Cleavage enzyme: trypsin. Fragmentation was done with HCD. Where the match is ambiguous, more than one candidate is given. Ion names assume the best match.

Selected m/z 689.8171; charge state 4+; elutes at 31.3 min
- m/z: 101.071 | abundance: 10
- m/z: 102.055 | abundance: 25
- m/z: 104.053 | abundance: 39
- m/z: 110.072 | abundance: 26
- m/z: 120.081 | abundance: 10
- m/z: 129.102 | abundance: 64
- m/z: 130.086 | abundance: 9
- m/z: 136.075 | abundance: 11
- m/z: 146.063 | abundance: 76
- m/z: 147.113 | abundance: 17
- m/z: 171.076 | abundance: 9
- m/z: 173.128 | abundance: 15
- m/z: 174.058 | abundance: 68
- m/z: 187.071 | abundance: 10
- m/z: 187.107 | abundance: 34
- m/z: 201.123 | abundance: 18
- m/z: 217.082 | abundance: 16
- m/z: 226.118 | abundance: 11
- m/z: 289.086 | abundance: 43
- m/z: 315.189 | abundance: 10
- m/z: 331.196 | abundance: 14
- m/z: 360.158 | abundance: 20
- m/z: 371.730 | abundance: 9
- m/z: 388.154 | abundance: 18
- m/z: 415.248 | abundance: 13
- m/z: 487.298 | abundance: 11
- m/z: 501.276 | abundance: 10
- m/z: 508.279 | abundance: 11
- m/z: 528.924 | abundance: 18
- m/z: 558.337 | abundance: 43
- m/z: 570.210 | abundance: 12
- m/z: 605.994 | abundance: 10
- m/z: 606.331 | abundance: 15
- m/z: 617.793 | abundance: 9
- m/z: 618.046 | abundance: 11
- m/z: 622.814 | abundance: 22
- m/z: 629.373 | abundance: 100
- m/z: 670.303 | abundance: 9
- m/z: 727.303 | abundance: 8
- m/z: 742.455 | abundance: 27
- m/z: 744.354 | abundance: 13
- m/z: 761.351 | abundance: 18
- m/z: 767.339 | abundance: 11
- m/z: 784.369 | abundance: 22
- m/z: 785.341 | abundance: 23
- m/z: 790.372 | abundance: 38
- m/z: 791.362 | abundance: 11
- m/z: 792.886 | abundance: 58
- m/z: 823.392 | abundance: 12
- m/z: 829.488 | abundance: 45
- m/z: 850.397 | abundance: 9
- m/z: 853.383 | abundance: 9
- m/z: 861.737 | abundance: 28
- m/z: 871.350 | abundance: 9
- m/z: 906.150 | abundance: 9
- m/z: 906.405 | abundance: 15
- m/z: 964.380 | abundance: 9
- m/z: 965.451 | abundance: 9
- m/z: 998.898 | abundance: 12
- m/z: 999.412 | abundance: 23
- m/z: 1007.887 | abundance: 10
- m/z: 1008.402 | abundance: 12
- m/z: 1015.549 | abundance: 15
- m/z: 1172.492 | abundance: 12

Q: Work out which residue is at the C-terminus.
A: Residue: lysine (K).

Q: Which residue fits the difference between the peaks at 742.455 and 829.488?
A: The residue mass of serine (S) is 87.032, which matches the gap of 87.033.

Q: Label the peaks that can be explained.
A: {"102.055": "imm(E)", "104.053": "imm(M)", "110.072": "imm(H)", "129.102": "y1-18", "130.086": "y1-17", "146.063": "a1", "147.113": "y1", "173.128": "int. SL-28", "174.058": "b1", "187.071": "int. GE", "187.107": "int. VS", "201.123": "int. SL", "217.082": "int. SE", "289.086": "b2", "315.189": "y6^2", "331.196": "y3", "360.158": "a3", "371.730": "y7^2", "388.154": "b3", "415.248": "y8^2", "487.298": "y4", "508.279": "y10^2", "528.924": "y17^3", "558.337": "y5", "617.793": "y25^4", "618.046": "y25^4 isotope", "622.814": "y13^2", "629.373": "y6", "742.455": "y7", "744.354": "y16^2", "761.351": "y23^3", "784.369": "y17-17^2", "790.372": "y24^3", "792.886": "y17^2", "823.392": "y25^3", "829.488": "y8", "850.397": "y18^2", "861.737": "y26^3", "871.350": "b17^2", "964.380": "b19^2", "998.898": "b20-18^2", "1015.549": "y10", "1172.492": "b10"}

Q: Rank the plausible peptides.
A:
1. [Acetyl]-MDVSSEHTKDPGGEGGDGESLAARPSK, almost certain, 99%